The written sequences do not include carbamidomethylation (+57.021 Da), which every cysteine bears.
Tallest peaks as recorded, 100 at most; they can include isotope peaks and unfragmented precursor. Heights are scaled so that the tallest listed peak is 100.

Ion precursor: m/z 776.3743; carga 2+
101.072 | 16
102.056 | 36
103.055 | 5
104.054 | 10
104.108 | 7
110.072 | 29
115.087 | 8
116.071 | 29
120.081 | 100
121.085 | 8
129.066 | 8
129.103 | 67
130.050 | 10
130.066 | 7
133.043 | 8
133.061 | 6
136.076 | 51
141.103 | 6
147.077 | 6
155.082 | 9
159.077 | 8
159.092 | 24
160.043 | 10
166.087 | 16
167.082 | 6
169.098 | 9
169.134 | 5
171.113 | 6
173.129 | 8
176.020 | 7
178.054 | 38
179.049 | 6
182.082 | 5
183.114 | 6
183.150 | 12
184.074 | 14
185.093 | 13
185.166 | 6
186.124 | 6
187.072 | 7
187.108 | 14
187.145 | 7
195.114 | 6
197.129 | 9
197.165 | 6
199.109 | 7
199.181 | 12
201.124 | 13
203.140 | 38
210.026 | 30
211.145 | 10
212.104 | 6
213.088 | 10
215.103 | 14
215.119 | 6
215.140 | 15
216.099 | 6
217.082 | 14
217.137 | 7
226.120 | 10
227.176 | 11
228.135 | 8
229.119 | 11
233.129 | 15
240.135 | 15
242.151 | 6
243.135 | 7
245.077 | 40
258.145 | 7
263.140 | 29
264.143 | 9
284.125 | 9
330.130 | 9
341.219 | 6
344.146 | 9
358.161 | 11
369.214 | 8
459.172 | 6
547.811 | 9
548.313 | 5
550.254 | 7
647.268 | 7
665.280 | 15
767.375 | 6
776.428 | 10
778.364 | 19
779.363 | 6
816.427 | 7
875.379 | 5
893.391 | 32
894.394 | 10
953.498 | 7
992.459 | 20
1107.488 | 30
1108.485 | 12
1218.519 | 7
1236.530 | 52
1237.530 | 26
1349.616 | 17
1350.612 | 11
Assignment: KEYEDIDVDELLA
P(correct): 99%
Formula: C68H106N14O27
Calculated monoisotopic mass: 1550.7352 Da
Backbone bonds with an ion: 9 of 12
Precursor neutral mass: 1550.734 Da
Order taken from the database: K1-E2, Y3-E4, L12-A13
Annotated peaks: 1236.530 = b10 | 136.076 = imm. Y | 203.140 = y2 | 102.056 = imm. E | 893.391 = b7 | 1107.488 = b9 | 1237.530 = b10 13C | 992.459 = b8 | 778.364 = b6 | 1349.616 = b11 | 665.280 = b5 | 240.135 = b2-H2O | 1108.485 = b9 13C | 1350.612 = b11 13C | 358.161 = EDI internal | 894.394 = b7 13C | 344.146 = DID internal | 330.130 = DVD internal | 258.145 = b2 | 550.254 = b4 | 647.268 = b5-H2O | 1218.519 = b10-H2O | 767.375 = precursor-H2O(2+) | 779.363 = b6 13C | 459.172 = DVDE internal | 875.379 = b7-H2O

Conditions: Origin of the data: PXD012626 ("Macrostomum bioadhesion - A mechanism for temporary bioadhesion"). The sample is from Macrostomum lignano. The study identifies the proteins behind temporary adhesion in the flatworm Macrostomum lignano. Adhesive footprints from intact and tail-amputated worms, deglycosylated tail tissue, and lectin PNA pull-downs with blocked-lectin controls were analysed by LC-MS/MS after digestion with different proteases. Recorded for this sample: strain: DV1; material: tail tissue; extract: deglycosylated. Protease for the digest: Lys-N. Tandem mass spectra were obtained on Q Exactive by means of HCD fragmentation.